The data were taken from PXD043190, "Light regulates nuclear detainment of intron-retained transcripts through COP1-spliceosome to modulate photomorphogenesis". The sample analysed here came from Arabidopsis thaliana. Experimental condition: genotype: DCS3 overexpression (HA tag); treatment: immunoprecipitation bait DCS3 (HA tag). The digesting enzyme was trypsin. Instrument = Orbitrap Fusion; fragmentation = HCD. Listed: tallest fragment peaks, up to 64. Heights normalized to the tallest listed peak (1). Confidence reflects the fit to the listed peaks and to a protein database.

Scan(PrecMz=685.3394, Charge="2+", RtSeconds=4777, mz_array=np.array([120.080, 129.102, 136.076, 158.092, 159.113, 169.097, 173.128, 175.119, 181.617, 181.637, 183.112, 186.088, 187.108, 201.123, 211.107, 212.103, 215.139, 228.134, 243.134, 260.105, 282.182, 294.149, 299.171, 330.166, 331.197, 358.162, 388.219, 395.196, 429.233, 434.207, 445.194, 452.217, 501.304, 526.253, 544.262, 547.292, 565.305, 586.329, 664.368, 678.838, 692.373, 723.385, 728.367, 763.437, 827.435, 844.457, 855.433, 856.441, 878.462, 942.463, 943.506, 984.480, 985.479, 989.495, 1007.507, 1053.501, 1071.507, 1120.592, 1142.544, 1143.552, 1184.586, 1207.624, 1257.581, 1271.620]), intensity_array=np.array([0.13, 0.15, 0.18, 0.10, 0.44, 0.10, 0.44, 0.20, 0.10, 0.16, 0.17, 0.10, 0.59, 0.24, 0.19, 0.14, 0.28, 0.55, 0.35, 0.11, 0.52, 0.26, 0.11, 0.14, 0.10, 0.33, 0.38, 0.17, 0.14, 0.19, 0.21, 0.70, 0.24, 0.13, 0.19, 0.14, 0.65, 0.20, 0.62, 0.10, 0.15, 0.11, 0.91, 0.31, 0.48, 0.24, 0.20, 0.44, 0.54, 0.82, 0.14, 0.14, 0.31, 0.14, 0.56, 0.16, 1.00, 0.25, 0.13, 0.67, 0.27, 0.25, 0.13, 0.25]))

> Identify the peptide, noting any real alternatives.
LNASEYQEFLR (prob. 0.99)

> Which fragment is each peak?
imm(F) at 120.080; imm(Y) at 136.076; y1-NH3 at 158.092; y1 at 175.119; b2-NH3 at 211.107; b2 at 228.134; b3 at 299.171; y4-NH3 at 547.292; y5 at 692.373; y6 at 855.433; y7 at 984.480; y8-H2O at 1053.501; y8 at 1071.507; y9 at 1142.544

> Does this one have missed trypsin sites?
Zero.

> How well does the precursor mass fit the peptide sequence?
The theoretical value, m/z 685.3410, yields a relative error of -2.3 ppm.